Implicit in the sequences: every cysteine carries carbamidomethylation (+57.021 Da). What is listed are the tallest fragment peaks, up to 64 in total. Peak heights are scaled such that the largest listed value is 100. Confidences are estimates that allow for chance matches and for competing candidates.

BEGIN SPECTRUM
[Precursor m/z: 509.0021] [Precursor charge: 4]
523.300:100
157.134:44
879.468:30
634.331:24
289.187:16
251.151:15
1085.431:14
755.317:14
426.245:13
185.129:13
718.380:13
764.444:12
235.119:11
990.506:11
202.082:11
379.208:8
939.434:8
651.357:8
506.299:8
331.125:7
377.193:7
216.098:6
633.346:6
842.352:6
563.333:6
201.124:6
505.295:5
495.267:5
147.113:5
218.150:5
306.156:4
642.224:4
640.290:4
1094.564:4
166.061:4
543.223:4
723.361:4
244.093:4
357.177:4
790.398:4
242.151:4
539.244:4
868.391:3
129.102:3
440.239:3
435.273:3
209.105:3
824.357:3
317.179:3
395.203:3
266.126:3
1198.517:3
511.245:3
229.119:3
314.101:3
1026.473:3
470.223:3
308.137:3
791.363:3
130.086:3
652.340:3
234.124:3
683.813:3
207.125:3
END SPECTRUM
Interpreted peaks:
y1 +K	147.11
y2 +A	218.15
y3 +A	289.19
y4 +H	426.25
y5 +P	523.30
y6 +Q	651.36
y7 +L	764.44
y8 +D	879.47
y8(2+)	440.24
y10 +SQ	1094.56
y15(2+)	868.39
b2 +AL	185.13
b4 +LH	435.27
b5 +Q	563.33
b6 +C	723.36
b8 +TD	939.43
b8(2+)	470.22
b9 +S	1026.47
y1-H2O	129.10
y1-NH3	130.09
y2-NH3	201.12
y6-NH3	634.33
y9-NH3	990.51
y9-H2O(2+)	495.27
y14-NH3(2+)	791.36
a2	157.13
internal-PH-CO	207.13
internal-HA	209.11
internal-SQ	216.10
internal-DL	229.12
internal-PH	235.12
internal-LQ	242.15
internal-QD	244.09
internal-LH	251.15
internal-HQ	266.13
internal-PHA	306.16
internal-DSQ	331.13
internal-QDL	357.18
internal-PHAA	377.19
internal-LHQ	379.21
internal-LHQC	539.24
First choice: ALLHQCTDSQDLQPHAAK (very strong, 99%)
Mods: only the fixed ones; Monoisotopic mass: 2031.9796 Da; Precursor mass error: -0.2 ppm; Share of listed intensity explained: 77%; Protein match: Protein Spindly (LOC113495390, A0A7E5VNI9); Neutral mass: 2031.979 Da; Order not fixed by the main ion series: A1-L2, T7-D8

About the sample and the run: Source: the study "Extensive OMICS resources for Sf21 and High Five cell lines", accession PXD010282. Species in the dataset: Spodoptera frugiperda and Trichoplusia ni. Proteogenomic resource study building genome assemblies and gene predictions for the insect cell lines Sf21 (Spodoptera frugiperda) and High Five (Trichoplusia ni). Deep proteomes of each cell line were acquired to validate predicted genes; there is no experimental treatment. Sample details: strain: High Five; material: cells; extract: tryptic peptides, high pH reversed-phase prefractionated; method: MaxQuant Andromeda peak list, HCD FTMS. Proteolysis: trypsin. Where isotope peaks gave a fragment's charge, it was converted to its singly charged m/z.